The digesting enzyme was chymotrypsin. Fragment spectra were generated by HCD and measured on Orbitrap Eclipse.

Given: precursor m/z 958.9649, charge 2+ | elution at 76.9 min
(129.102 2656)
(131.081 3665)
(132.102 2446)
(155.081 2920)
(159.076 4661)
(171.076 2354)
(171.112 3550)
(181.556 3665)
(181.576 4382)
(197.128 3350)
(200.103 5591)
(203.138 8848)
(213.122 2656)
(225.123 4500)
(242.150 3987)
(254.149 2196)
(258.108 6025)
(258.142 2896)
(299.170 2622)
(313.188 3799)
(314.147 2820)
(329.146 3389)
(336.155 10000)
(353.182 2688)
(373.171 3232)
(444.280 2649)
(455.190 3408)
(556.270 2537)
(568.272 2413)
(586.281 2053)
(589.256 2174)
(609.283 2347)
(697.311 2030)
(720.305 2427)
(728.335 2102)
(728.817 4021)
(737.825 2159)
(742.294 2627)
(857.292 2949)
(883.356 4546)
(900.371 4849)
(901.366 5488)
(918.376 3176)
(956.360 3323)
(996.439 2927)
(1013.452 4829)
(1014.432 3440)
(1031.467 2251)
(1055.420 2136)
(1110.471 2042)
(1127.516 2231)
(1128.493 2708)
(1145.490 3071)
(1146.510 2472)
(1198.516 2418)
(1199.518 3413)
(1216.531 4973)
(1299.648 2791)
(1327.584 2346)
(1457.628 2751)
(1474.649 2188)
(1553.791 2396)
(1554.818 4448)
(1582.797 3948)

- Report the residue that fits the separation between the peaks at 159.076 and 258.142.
  Here the gap is 99.066, a match for valine (V) with its residue mass of 99.068.

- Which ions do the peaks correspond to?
  131.081: a2
132.102: y1
159.076: b2
200.103: internal GAA
203.138: y2
242.150: internal LGA
258.142: b3
299.170: internal INA
313.188: y4-H2O
314.147: internal NAQ
329.146: internal AQE
373.171: b4
444.280: y5
742.294: b8-H2O
900.371: b10-H2O
901.366: b10-H2O isotope
918.376: b10
1013.452: b11-H2O
1014.432: b11-NH3
1031.467: b11
1145.490: b12
1198.516: b13-H2O
1199.518: b13-NH3
1216.531: b13
1327.584: b14-NH3

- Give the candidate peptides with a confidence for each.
  1) SAVDTDGNGTINAQELGAAL [0.99]

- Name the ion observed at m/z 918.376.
  It is b10 at m/z 918.376: the first 10 residues (SAVDTDGNGT), charge 1+.

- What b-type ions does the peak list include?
  b2, b3, b4, b10, b11, b12 and b13.

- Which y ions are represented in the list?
  y1, y2 and y5.